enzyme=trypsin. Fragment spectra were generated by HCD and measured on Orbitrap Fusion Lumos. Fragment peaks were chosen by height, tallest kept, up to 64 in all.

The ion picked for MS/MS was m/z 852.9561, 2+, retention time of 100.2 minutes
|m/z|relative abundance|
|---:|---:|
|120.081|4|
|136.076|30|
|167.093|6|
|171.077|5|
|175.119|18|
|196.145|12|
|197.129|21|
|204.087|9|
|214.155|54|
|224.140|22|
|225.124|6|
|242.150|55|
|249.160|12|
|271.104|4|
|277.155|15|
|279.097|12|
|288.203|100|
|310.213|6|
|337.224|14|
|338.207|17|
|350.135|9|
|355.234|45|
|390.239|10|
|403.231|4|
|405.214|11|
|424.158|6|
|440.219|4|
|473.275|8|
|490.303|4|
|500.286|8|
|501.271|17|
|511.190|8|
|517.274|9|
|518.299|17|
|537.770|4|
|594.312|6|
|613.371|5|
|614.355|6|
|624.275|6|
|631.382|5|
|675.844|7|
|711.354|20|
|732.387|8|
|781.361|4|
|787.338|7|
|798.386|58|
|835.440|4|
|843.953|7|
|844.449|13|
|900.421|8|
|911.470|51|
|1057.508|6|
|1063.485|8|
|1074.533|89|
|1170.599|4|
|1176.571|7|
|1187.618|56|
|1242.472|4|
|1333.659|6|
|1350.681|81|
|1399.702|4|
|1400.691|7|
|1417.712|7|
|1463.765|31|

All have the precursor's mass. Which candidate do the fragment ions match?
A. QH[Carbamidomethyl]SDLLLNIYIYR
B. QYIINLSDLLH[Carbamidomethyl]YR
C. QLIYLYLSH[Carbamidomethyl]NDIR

C (QLIYLYLSH[Carbamidomethyl]NDIR).

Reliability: 90%
Marked peaks: 288.203 = y2, 1074.533 = y8, 1350.681 = y10, 798.386 = y6, 1187.618 = y9, 242.150 = b2, 214.155 = a2, 911.470 = y7, 355.234 = b3, 1463.765 = y11, 136.076 = immonium Y, 224.140 = b2-H2O, 711.354 = y5, 175.119 = y1, 501.271 = b4-NH3, 338.207 = b3-NH3, 518.299 = b4, 277.155 = internal IY, 337.224 = b3-H2O, 844.449 = precursor-NH3++, 249.160 = internal IY-CO, 390.239 = internal LIY, 517.274 = y4, 500.286 = b4-H2O, 511.190 = internal SH[Carbamidomethyl]ND, 732.387 = y11++, 843.953 = precursor-H2O++, 675.844 = y10++, 1417.712 = b11, 1400.691 = b11-NH3, 225.124 = b2-NH3, 614.355 = b5-NH3, 1057.508 = y8-NH3, 1333.659 = y10-NH3, 594.312 = y9++, 424.158 = internal H[Carbamidomethyl]ND, 631.382 = b5, 613.371 = b5-H2O, 1399.702 = b11-H2O, 781.361 = y6-NH3, 537.770 = y8++, 403.231 = y3, 490.303 = a4, 440.219 = internal YLY, 1170.599 = y9-NH3